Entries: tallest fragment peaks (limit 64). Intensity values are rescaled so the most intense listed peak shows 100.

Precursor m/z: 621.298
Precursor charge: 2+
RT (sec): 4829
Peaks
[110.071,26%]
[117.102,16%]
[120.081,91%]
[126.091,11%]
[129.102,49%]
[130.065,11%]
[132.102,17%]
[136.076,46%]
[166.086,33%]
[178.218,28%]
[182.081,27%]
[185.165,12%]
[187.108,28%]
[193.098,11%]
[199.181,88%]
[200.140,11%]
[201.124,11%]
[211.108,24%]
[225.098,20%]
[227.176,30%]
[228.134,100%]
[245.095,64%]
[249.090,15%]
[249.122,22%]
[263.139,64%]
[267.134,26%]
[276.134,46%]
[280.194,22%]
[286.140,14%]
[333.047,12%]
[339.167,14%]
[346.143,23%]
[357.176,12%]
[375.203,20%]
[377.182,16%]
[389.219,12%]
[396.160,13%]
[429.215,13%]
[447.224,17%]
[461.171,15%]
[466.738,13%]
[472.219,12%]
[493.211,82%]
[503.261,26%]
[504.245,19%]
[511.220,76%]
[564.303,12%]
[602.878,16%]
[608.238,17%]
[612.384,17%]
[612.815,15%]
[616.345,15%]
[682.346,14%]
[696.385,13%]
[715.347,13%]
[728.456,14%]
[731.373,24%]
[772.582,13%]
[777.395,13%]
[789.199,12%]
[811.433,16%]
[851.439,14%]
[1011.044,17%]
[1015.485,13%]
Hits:
  VQFQIDPM(+15.99)TF [99%]
Calculated monoisotopic mass: 1240.5798 Da
Share of listed intensity explained: 42%
Bonds covered: 7 of 9
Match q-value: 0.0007
Protein match: 3'-5' exoribonuclease HELZ2 (HELZ2, Q9BYK8)
Protein's organism: Homo sapiens
Neutral mass: 1240.581 Da
Order not fixed by the main ion series: V1-Q2, P7-M8
Fragment matches: imm. F (120.081), y1 (166.086), a2 (200.140), b2-NH3 (211.108), b2 (228.134), y2-H2O (249.122), y2 (267.134), PM(+15.99)T internal (346.143), QID internal (357.176), b3 (375.203), FQI internal (389.219), y3-H2O (396.160), y4-CH4SO (447.224), DPM(+15.99)T internal (461.171), y4-H2O (493.211), b4 (503.261), FQID internal (504.245), y4 (511.220), y5-H2O (608.238), b5 (616.345), b6 (731.373)

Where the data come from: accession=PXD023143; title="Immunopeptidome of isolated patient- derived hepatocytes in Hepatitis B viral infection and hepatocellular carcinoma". The sample originates from Homo sapiens. Conditions of this sample: extract: HLA-I bound peptides (immunoprecipitation). Enzyme: none (no digestion step). Run on Orbitrap Fusion Lumos, fragmented with HCD.